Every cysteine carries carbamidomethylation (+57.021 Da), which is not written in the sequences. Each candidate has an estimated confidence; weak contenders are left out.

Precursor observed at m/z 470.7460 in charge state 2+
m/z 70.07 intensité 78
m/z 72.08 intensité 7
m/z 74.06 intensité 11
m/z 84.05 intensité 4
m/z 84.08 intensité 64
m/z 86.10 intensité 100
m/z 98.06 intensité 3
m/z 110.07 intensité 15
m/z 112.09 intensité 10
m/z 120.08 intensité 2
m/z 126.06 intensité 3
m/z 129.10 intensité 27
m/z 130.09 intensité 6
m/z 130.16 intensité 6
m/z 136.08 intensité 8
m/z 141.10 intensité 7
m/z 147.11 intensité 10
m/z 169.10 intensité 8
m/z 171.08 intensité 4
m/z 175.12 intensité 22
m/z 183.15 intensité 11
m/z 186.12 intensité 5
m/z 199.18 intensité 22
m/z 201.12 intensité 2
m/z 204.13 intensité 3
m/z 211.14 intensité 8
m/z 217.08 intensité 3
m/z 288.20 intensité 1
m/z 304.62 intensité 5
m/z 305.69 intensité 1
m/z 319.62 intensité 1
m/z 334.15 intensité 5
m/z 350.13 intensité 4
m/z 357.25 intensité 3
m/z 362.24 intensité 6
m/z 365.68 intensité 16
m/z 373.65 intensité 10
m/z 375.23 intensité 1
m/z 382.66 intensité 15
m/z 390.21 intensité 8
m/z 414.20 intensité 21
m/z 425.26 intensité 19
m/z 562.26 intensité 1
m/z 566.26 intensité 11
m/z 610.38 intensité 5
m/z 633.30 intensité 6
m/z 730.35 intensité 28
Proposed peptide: IPPAGDTGGR (99%)
Elemental formula: C39H65N13O14
Theoretical neutral mass: 939.4774 Da
Error: +0.1 ppm
Intensity explained: 55%
Bonds covered: 6 of 9
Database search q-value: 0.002
Neutral mass: 939.477 Da
Matched peaks:
m/z 70.07: imm(P)
m/z 74.06: imm(T)
m/z 86.10: imm(L/I)
m/z 112.09: imm(R-NH3)
m/z 141.10: int(PA-CO)
m/z 169.10: int(PA)
m/z 175.12: y(1)
m/z 183.15: a(2)
m/z 211.14: b(2)
m/z 217.08: int(DT)
m/z 365.68: y(8)++
m/z 390.21: y(4)
m/z 414.20: y(9)++
m/z 562.26: y(6)
m/z 633.30: y(7)
m/z 730.35: y(8)

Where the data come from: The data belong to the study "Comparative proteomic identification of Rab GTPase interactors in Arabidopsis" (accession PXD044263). The sample under study is from Arabidopsis thaliana. The sample: strain: Col-0; material: roots; treatment: naphthyl acetic acid; dose: 5 µM; time: 3 days after treatment (17 days growth); medium: 0.3x Murashige and Skoog, 1% sucrose, liquid; extract: anti-GFP co-immunoprecipitation of crosslinked microsomes. The digest was prepared with trypsin. The mass spectrometer was Q Exactive.